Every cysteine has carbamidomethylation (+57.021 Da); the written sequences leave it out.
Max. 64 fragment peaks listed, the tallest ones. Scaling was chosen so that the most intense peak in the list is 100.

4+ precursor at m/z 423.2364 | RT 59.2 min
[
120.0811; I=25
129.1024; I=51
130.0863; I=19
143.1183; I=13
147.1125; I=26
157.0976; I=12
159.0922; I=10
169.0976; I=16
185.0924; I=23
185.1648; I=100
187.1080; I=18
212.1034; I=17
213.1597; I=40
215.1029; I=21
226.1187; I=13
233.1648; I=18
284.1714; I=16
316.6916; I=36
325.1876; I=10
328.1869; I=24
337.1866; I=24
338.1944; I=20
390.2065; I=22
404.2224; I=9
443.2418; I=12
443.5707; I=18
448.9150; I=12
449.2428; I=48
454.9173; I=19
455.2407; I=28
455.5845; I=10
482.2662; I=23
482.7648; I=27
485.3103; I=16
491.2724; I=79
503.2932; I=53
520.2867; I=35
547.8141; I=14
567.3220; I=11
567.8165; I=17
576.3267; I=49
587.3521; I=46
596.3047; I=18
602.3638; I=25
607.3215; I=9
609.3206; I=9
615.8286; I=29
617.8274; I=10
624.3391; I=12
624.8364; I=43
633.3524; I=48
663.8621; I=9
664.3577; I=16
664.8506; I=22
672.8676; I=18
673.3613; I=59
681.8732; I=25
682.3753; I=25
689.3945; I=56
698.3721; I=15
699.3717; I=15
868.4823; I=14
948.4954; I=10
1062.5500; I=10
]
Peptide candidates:
  IVDPNGLARLWGNHK [99%]
Elemental formula: C76H120N24O20 | Intensity explained: 48% | Bonds covered: 9 of 14 | Observed mass: 1688.916 Da | Order taken from the database: I1-V2, A8-W11, G12-N13
Matched peaks: a(2) 185.1648, y(8)++ 491.2724, y(12)-NH3++ 673.3613, y(1)-H2O 129.1024, y(10)++ 576.3267, y(11)++ 633.3524, y(11)-NH3++ 624.8364, b(2) 213.1597, y(4) 455.2407, y(1) 147.1125, y(12)++ M+1 682.3753, y(12)++ 681.8732, b(3) 328.1869, int(VD) 215.1029, y(12)+++ 454.9173, y(1)-NH3 130.0863, b(6) 596.3047, int(VD-CO) 187.1080, y(10)-NH3++ 567.8165, int(PN) 212.1034, y(2) 284.1714, y(9)++ 547.8141, imm W 159.0922

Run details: Sample from Homo sapiens. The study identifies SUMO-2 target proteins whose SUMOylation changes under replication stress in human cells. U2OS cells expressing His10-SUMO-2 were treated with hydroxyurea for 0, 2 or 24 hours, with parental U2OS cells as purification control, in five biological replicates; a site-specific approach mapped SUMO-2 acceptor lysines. Sample details: strain: U2OS; treatment: untreated; time: 0 h; extract: His10-SUMO-2 conjugate purification (denaturing). The digestion used trypsin. Fragmented using HCD.